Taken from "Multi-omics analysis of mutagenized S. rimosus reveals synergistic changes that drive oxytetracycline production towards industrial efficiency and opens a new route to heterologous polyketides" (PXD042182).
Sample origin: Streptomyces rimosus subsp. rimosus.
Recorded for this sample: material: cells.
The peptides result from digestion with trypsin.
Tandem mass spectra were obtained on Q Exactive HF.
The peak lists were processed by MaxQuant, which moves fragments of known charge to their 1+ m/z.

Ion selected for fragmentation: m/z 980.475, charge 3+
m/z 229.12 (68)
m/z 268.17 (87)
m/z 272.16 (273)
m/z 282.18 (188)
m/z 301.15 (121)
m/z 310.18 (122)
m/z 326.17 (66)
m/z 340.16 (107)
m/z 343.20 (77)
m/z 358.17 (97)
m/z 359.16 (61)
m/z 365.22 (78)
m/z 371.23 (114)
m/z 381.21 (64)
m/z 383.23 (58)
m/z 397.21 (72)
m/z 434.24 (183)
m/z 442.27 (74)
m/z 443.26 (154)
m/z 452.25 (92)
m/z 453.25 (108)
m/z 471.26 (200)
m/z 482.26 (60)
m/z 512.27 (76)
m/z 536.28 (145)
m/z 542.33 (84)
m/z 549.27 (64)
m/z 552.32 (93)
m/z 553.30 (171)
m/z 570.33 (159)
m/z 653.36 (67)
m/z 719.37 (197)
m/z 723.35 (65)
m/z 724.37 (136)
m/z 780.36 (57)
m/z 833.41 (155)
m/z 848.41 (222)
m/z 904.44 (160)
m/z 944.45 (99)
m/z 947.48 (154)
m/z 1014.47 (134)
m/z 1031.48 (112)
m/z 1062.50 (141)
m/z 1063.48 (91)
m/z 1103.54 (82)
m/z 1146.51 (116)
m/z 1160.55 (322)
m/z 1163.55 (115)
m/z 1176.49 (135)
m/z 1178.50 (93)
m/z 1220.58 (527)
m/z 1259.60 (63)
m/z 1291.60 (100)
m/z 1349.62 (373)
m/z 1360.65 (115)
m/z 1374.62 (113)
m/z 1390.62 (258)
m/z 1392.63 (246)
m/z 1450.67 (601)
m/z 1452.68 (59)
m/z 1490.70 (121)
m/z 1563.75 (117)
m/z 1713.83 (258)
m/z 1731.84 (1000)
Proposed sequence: TEQIVQGHPLDTDTMIGAQASNDQLEK
Confidence: weak
Ions assigned:
m/z 229.12 (68) (n/a)
m/z 268.17 (87) (n/a)
m/z 272.16 (273) (n/a)
m/z 282.18 (188) (n/a)
m/z 301.15 (121) (n/a)
m/z 310.18 (122) (n/a)
m/z 326.17 (66) (n/a)
m/z 340.16 (107) (n/a)
m/z 343.20 (77) (n/a)
m/z 358.17 (97) (n/a)
m/z 359.16 (61) (b3)
m/z 365.22 (78) (n/a)
m/z 371.23 (114) (y3-H2O)
m/z 381.21 (64) (n/a)
m/z 383.23 (58) (n/a)
m/z 397.21 (72) (n/a)
m/z 434.24 (183) (n/a)
m/z 442.27 (74) (n/a)
m/z 443.26 (154) (n/a)
m/z 452.25 (92) (n/a)
m/z 453.25 (108) (n/a)
m/z 471.26 (200) (n/a)
m/z 482.26 (60) (n/a)
m/z 512.27 (76) (n/a)
m/z 536.28 (145) (n/a)
m/z 542.33 (84) (n/a)
m/z 549.27 (64) (n/a)
m/z 552.32 (93) (n/a)
m/z 553.30 (171) (b5-H2O)
m/z 570.33 (159) (n/a)
m/z 653.36 (67) (n/a)
m/z 719.37 (197) (n/a)
m/z 723.35 (65) (n/a)
m/z 724.37 (136) (n/a)
m/z 780.36 (57) (n/a)
m/z 833.41 (155) (y7)
m/z 848.41 (222) (n/a)
m/z 904.44 (160) (y8)
m/z 944.45 (99) (n/a)
m/z 947.48 (154) (n/a)
m/z 1014.47 (134) (n/a)
m/z 1031.48 (112) (n/a)
m/z 1062.50 (141) (n/a)
m/z 1063.48 (91) (n/a)
m/z 1103.54 (82) (y10)
m/z 1146.51 (116) (n/a)
m/z 1160.55 (322) (y11)
m/z 1163.55 (115) (n/a)
m/z 1176.49 (135) (n/a)
m/z 1178.50 (93) (n/a)
m/z 1220.58 (527) (n/a)
m/z 1259.60 (63) (n/a)
m/z 1291.60 (100) (n/a)
m/z 1349.62 (373) (n/a)
m/z 1360.65 (115) (n/a)
m/z 1374.62 (113) (n/a)
m/z 1390.62 (258) (n/a)
m/z 1392.63 (246) (n/a)
m/z 1450.67 (601) (n/a)
m/z 1452.68 (59) (n/a)
m/z 1490.70 (121) (n/a)
m/z 1563.75 (117) (n/a)
m/z 1713.83 (258) (n/a)
m/z 1731.84 (1000) (n/a)